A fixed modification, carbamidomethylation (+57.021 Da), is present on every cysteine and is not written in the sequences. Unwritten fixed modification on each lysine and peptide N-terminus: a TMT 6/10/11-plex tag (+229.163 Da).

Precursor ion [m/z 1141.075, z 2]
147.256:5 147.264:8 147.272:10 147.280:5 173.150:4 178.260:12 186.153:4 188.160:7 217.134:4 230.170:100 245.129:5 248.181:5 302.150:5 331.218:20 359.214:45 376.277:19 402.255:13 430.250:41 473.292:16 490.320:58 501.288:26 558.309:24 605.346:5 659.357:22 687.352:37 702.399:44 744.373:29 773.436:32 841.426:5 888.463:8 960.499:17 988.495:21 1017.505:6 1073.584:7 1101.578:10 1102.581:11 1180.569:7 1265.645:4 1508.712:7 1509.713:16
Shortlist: {"EAAGEGPFLYEDAPDNK": 0.99}
Chemical formula: C96[13C]8H155N21[15N]2O34 | Calculated mass: 2280.1316 Da | Share of listed intensity explained: 89% | Backbone bonds with an ion: 16 of 16 | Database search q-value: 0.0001 | Protein: DNA repair nuclease/redox regulator APEX1 (APE, Q9Z2J2) | Position in protein: 35-51 | Organism: Cricetulus griseus
Fragment matches:
intact tag 230.170
y2 490.320
b1 359.214
y4 702.399
b2 430.250
b5 687.352
y5 773.436
b6 744.373
b3 501.288
b4 558.309
a5 659.357
b8 988.495
a1 331.218
y1 376.277
a8 960.499
a3 473.292
a2 402.255
b9 13C 1102.581
b9 1101.578
y6 888.463
y8 1180.569
a9 1073.584
b12 1508.712
y7 1017.505
b7 841.426
int PF 245.129
y3 605.346
int GPF 302.150
int PF-CO 217.134

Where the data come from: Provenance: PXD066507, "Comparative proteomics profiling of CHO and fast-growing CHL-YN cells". Sample source (organism): Cricetulus griseus. Sample details: tmt channels: CHO-K1-IgG cells, CHL-YN-IgG cells, lung tissue (triplicates); fraction: 24. Protein cleavage by trypsin. Fragment spectra were generated by HCD and measured on Orbitrap Fusion Lumos.